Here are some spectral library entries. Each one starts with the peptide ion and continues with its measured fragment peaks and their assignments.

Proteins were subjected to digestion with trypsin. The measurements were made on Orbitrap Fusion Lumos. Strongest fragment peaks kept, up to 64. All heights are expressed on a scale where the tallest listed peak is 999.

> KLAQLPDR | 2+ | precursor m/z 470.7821
[101.107, 38] = a1
[110.071, 22]
[112.086, 13] = imm R-NH3
[129.102, 509]
[136.076, 12]
[147.112, 26]
[155.118, 32]
[157.133, 28] = LA-CO internal
[158.092, 13] = y1-NH3
[175.119, 228] = y1
[185.129, 21] = LA internal
[197.128, 29]
[197.165, 96]
[198.124, 24]
[200.103, 32] = AQ internal
[213.086, 13] = PD internal
[214.191, 24] = a2
[215.139, 79]
[224.174, 55] = b2-H2O
[225.158, 39] = b2-NH3
[226.118, 191]
[229.154, 14]
[230.114, 13]
[242.187, 38] = b2
[246.127, 24]
[246.181, 67]
[268.166, 27]
[286.177, 25]
[295.211, 13] = b3-H2O
[296.106, 26]
[313.186, 49] = LAQ internal
[313.223, 22] = b3
[325.186, 106]
[327.165, 17]
[339.203, 27] = QLP internal
[343.196, 17]
[357.160, 26]
[357.214, 33]
[370.171, 105] = y3-NH3
[374.238, 19]
[383.214, 78]
[387.197, 156] = y3
[396.260, 12]
[424.254, 15] = b4-NH3
[436.257, 21]
[462.702, 13]
[483.260, 21] = y4-NH3
[496.298, 31]
[500.282, 140] = y4
[526.370, 14] = a5
[537.342, 15] = b5-NH3
[554.369, 14] = b5
[611.321, 59]
[628.339, 173] = y5
[664.347, 15]
[698.358, 78]
[699.377, 999] = y6
[757.371, 23]
[766.446, 22] = b7
[795.439, 13] = y7-NH3
[812.460, 605] = y7
[822.447, 64]
[828.400, 24]
[923.535, 69]
Confidence: 99%

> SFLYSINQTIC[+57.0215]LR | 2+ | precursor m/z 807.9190
[120.081, 74] = imm F
[129.102, 27]
[136.076, 168] = imm Y
[173.129, 21] = SI-CO internal
[175.119, 145] = y1
[183.148, 17]
[201.123, 18] = SI internal
[207.112, 633] = a2
[211.145, 15]
[223.107, 15] = YS-CO internal
[228.134, 26] = IN internal
[233.164, 31] = FL-CO internal
[235.107, 711] = b2
[243.108, 40] = NQ internal
[246.126, 24]
[249.159, 121] = LY-CO internal
[251.102, 38] = YS internal
[261.160, 26] = FL internal
[270.178, 47]
[277.154, 57] = LY internal
[288.203, 63] = y2
[299.139, 37]
[303.171, 49]
[318.181, 23]
[326.144, 35]
[330.181, 25] = b3-H2O
[346.175, 86] = LYS-H2O internal
[348.190, 328] = b3
[353.148, 18]
[364.186, 55] = LYS internal
[399.203, 29]
[417.210, 73]
[422.200, 17]
[431.204, 51] = y3-NH3
[433.207, 15]
[435.220, 17]
[439.228, 24]
[440.215, 20]
[448.231, 199] = y3
[478.234, 15]
[479.220, 16]
[526.266, 17]
[530.296, 23]
[544.289, 19] = y4-NH3
[561.320, 119] = y4
[662.364, 234] = y5
[666.346, 21]
[773.393, 36] = y6-NH3
[790.422, 199] = y6
[887.441, 108] = y7-NH3
[904.464, 858] = y7
[915.425, 37]
[1001.536, 21]
[1017.549, 398] = y8
[1043.453, 111]
[1086.575, 20] = y9-H2O
[1087.564, 78] = y9-NH3
[1104.580, 999] = y9
[1200.528, 19]
[1250.628, 43]
[1251.614, 26]
[1267.642, 609] = y10
[1380.718, 50] = y11
[1381.733, 56] = y11 isotope
Confidence: 99%

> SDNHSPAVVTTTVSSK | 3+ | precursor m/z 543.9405
[110.071, 144] = imm H
[129.102, 168] = y1-H2O
[130.086, 82] = y1-NH3
[141.065, 50]
[143.118, 62]
[147.113, 118] = y1
[167.081, 168] = SP-H2O internal
[171.148, 66]
[173.128, 87] = VT-CO internal
[175.120, 69]
[178.212, 61]
[185.092, 58] = SP internal
[185.164, 105]
[201.123, 92] = VT internal
[204.135, 53]
[234.145, 90] = y2
[244.165, 344]
[248.114, 55]
[266.124, 528]
[269.160, 77]
[286.139, 62]
[305.635, 50]
[321.176, 306] = y3
[341.150, 123]
[344.187, 96]
[346.141, 57] = b7-H2O²⁺
[355.150, 59] = b7²⁺
[385.201, 223]
[388.686, 55]
[404.686, 96] = b8²⁺
[413.195, 326]
[416.231, 130]
[420.246, 138] = y4
[426.175, 55] = a4
[431.148, 57]
[454.167, 121] = b4
[496.279, 199]
[521.292, 282] = y5
[523.184, 80] = b5-H2O
[526.283, 125]
[541.199, 538] = b5
[598.368, 545]
[622.340, 473] = y6
[637.872, 66]
[647.885, 54]
[681.305, 74]
[687.369, 100]
[691.272, 85] = b7-H2O
[709.289, 810] = b7
[723.386, 999] = y7
[776.370, 209]
[780.365, 375] = a8
[790.340, 172] = b8-H2O
[804.444, 64] = y8-H2O
[808.357, 947] = b8
[822.456, 396] = y8
[889.462, 75]
[901.385, 56]
[907.428, 116] = b9
[921.536, 54]
[1163.706, 333]
[1292.740, 389]
[1389.798, 310]
[1486.808, 878]
Confidence: 99%

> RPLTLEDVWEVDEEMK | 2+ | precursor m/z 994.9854
[102.055, 75] = imm E
[104.053, 51] = imm M
[129.102, 176] = y1-H2O
[130.065, 73]
[130.086, 134] = y1-NH3
[147.113, 259] = y1
[157.108, 46]
[159.091, 210] = imm W
[215.102, 40] = DV internal
[217.083, 28] = ED-CO internal
[245.076, 102] = ED internal
[254.160, 92] = b2
[259.091, 58] = EE internal
[260.143, 43] = y2-H2O
[278.153, 393] = y2
[316.127, 87] = WE internal
[326.135, 48] = EDV-H2O internal
[344.142, 67] = EDV internal
[356.109, 24] = DEE-H2O internal
[367.246, 25] = b3
[374.118, 107] = DEE internal
[389.185, 193] = y3-H2O
[407.195, 91] = y3
[415.195, 26] = VWE internal
[473.187, 42] = EVDE internal
[518.226, 85] = y4-H2O
[530.218, 47]
[536.237, 179] = y4
[581.379, 49] = b5
[651.262, 133] = y5
[710.419, 95] = b6
[750.328, 107] = y6
[807.431, 46] = b7-H2O
[808.419, 99] = b7-NH3
[825.444, 738] = b7
[879.358, 69]
[907.492, 44] = b8-NH3
[924.513, 599] = b8
[1065.451, 39] = y8
[1082.600, 57] = a9
[1083.584, 41]
[1092.572, 51] = b9-H2O
[1110.591, 484] = b9
[1164.521, 57] = y9
[1211.634, 81] = a10
[1222.618, 35] = b10-NH3
[1223.604, 34]
[1239.634, 613] = b10
[1241.650, 52]
[1310.707, 70] = a11
[1337.704, 39]
[1338.703, 138] = b11
[1435.707, 111] = b12-H2O
[1453.729, 367] = b12
[1455.756, 46]
[1554.761, 43]
[1582.787, 46]
[1583.766, 46]
[1683.819, 114]
[1711.841, 57]
[1712.805, 87]
[1815.823, 27] = y15-NH3
[1971.946, 173]
[1988.959, 999] = precursor
Confidence: 99%

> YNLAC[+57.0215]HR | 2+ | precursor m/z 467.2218
[110.071, 76] = imm H
[112.087, 18] = imm R-NH3
[119.049, 28]
[129.102, 22]
[136.076, 999] = imm Y
[147.044, 27]
[147.113, 13]
[157.108, 14] = y1-H2O
[157.133, 12]
[158.092, 14] = y1-NH3
[175.119, 196] = y1
[183.112, 11]
[191.081, 22]
[198.058, 11]
[200.139, 76] = NL-CO internal
[207.113, 10]
[209.102, 20]
[228.133, 27] = NL internal
[233.092, 224]
[236.608, 11]
[244.165, 12]
[250.118, 74] = a2
[252.144, 23]
[261.086, 125] = b2-NH3
[272.126, 19] = y4²⁺
[278.113, 433] = b2
[295.151, 43] = y2-NH3
[298.096, 23] = C[+57.0215]H internal
[299.170, 15] = NLA internal
[312.177, 95] = y2
[346.175, 70]
[346.670, 11]
[368.664, 25]
[374.172, 10] = b3-NH3
[385.689, 38] = y6²⁺
[391.197, 39] = b3
[417.209, 39]
[436.192, 11]
[450.209, 33]
[452.235, 13]
[455.180, 27] = y3-NH3
[472.208, 324] = y3
[483.216, 11]
[526.220, 62] = y4-NH3
[543.244, 681] = y4
[553.228, 51]
[565.322, 12]
[639.297, 48] = y5-NH3
[656.328, 674] = y5
[664.374, 11]
[666.313, 65]
[726.354, 18]
[736.323, 21]
[753.343, 159] = y6-NH3
[770.371, 368] = y6
[781.340, 216]
[797.393, 18]
[916.411, 79]
Confidence: 99%